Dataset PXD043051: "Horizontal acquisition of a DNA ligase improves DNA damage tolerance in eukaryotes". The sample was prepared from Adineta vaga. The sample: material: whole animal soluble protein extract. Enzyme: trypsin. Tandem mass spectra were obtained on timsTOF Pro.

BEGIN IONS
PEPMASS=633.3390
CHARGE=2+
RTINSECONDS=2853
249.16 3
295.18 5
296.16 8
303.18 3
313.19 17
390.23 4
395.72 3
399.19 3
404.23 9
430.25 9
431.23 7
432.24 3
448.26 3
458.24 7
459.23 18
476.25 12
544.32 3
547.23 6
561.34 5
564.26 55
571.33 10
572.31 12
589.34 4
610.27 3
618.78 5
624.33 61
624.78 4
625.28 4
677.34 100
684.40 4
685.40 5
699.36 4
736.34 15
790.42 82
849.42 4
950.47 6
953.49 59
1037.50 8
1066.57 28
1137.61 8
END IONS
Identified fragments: {"677.34": "y6", "790.42": "y7", "624.33": "precursor-H2O++", "953.49": "y8", "564.26": "y5", "1066.57": "y9", "459.23": "b4-NH3", "313.19": "b3", "572.31": "b5-NH3", "476.25": "b4", "571.33": "b5-H2O", "404.23": "y4", "1137.61": "y10", "296.16": "b3-NH3", "458.24": "b4-H2O", "547.23": "y5-NH3", "561.34": "a5", "295.18": "b3-H2O", "685.40": "b6-NH3", "684.40": "b6-H2O", "589.34": "b5", "395.72": "y7++", "448.26": "a4", "303.18": "y3"}
Best candidate: QALYLIC[Carbamidomethyl]TGAR (50%); QALYLLC[Carbamidomethyl]TGAR (50%)
Measured neutral mass: 1264.663 Da